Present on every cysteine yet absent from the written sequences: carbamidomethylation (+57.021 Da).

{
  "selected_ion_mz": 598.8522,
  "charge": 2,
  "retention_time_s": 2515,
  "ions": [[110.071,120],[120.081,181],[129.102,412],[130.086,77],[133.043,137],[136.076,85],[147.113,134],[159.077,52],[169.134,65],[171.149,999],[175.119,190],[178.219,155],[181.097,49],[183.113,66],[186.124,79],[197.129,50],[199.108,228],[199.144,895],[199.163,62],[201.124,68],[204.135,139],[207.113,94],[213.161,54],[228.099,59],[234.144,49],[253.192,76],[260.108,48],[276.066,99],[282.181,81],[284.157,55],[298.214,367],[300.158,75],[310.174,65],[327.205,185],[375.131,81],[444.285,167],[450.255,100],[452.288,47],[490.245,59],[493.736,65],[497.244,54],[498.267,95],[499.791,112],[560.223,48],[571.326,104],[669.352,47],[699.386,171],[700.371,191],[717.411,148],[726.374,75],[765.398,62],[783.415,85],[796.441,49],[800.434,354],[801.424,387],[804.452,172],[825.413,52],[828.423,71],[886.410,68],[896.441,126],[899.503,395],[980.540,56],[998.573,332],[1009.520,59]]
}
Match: VVVVTGANT[-18.0106]GIGK
Assignment confidence: very likely
Formula: C53H93N15O16 | Calculated monoisotopic mass: 1195.6925 Da | Precursor error: -2.2 ppm | Intensity explained: 53% | Cleavages seen: 7 of 12 | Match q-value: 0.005 | Protein match: Retinol dehydrogenase 11 (RDH11, Q8TC12) | Taxon: Homo sapiens | Precursor neutral mass: 1195.690 Da
Interpreted peaks: 147.113 -> y1, 204.135 -> y2, 571.326 -> y6, 699.386 -> y8, 800.434 -> y9, 899.503 -> y10, 450.255 -> y10^2, 998.573 -> y11, 499.791 -> y11^2, 199.144 -> b2, 298.214 -> b3, 129.102 -> y1-H2O, 130.086 -> y1-NH3, 186.124 -> y2-H2O, 783.415 -> y9-NH3, 171.149 -> a2, 159.077 -> int TG, 183.113 -> int VT-H2O, 201.124 -> int VT

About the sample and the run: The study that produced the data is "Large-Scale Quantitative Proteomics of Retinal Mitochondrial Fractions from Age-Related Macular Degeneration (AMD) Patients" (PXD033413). This sample is of Homo sapiens origin. Conditions of this sample: material: retinal pigment epithelium, organelle-enriched fraction; clinical group: no AMD (Minnesota Grading System stage 1). Enzymatic digestion was performed using trypsin. Instrument | Orbitrap Fusion Lumos.